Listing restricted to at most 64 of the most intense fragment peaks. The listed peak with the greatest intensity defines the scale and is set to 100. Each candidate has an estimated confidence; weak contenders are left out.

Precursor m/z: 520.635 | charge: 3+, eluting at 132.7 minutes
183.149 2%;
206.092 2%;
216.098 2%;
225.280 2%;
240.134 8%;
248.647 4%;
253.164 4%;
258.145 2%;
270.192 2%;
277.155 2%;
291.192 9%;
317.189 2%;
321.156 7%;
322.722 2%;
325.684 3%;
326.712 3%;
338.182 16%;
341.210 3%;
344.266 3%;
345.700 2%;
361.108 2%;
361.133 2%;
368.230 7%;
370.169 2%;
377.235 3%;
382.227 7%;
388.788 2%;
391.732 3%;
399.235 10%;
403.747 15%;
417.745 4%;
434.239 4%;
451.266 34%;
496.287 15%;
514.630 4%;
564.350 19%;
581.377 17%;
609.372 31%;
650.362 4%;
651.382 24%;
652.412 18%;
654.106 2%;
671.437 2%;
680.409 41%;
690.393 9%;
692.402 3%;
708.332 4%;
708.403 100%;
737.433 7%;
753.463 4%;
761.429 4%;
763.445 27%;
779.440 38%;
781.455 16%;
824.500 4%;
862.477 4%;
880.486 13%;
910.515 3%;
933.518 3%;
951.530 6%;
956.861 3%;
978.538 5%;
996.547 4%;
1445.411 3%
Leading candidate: LREPLATAGSLLYR - 99%
Chemical formula: C70H118N20O20 | Calculated mass: 1558.8831 Da | Cleavages seen: 11 of 13 | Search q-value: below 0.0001 | Protein match: Sulfur oxidation protein SoxB (soxB, Q8KDM5) | Location: 421-434 | Taxon: Chlorobaculum tepidum | Neutral mass: 1558.883 Da | Residues the ladder does not order: L1-R2, Y13-R14
Interpreted peaks: 216.098 int. AGS; 240.134 b4-17^2; 248.647 b4^2; 253.164 b2-17; 258.145 int. GSL; 270.192 b2; 277.155 int. LY; 317.189 y5-18^2; 321.156 y2-17; 338.182 y2; 345.700 y6-18^2; 382.227 b7-18^2; 399.235 b3; 417.745 b8-18^2; 434.239 y3-17; 451.266 y3; 496.287 b4; 514.630 parent-18^3; 564.350 y4; 581.377 a5; 609.372 b5; 651.382 y5; 652.412 a6; 680.409 b6; 690.393 y6-18; 708.403 y6; 753.463 a7; 761.429 y7-18; 763.445 b7-18; 779.440 y7; 781.455 b7; 862.477 y8-18; 880.486 y8; 933.518 y9-18; 951.530 y9; 978.538 b10-18; 996.547 b10

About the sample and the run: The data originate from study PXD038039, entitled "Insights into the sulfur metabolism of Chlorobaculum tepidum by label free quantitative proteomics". Sample organism: Chlorobaculum tepidum TLS. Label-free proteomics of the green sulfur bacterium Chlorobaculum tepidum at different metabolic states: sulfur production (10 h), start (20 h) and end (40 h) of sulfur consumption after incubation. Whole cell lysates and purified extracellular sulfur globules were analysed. The proteins were cleaved with trypsin. The experiment used HCD for fragmentation.